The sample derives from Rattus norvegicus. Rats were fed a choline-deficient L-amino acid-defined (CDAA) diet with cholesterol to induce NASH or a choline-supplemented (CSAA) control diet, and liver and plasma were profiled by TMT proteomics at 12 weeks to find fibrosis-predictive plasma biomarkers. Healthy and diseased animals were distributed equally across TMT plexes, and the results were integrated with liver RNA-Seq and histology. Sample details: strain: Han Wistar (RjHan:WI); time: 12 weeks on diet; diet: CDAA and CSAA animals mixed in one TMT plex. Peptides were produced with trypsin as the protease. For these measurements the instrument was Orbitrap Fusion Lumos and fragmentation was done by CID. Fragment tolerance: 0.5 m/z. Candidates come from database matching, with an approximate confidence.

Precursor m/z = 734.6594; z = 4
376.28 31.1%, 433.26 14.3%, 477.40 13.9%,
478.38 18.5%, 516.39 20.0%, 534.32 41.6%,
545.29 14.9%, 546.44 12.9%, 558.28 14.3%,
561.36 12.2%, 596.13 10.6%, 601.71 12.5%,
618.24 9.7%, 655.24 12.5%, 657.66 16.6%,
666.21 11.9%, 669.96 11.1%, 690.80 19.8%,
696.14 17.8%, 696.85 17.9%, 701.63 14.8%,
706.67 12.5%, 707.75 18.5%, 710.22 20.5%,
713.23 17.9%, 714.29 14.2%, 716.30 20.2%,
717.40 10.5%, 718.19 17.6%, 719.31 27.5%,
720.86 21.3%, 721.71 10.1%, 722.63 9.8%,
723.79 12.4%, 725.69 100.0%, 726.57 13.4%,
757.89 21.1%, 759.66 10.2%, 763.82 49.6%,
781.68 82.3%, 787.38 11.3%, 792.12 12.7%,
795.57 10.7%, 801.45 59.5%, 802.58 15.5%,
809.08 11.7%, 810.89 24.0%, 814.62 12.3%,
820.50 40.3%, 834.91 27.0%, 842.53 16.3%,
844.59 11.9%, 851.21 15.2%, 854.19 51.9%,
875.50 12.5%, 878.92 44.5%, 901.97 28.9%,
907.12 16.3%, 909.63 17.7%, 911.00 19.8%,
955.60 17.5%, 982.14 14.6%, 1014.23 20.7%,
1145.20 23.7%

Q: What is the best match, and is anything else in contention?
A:
1. [TMT6plex]-ALGGLGSGIC[Carbamidomethyl]PNK[TMT6plex]ETLM[Oxidation]DLGTK[TMT6plex], 99%

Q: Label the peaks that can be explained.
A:
y1 376.28
y2 477.40
y3 534.32
y6 909.63
y12++ 911.00
b9 955.60
b14++ 907.12
b16++ 1014.23
b18++ 1145.20
b8 or b13++ 842.53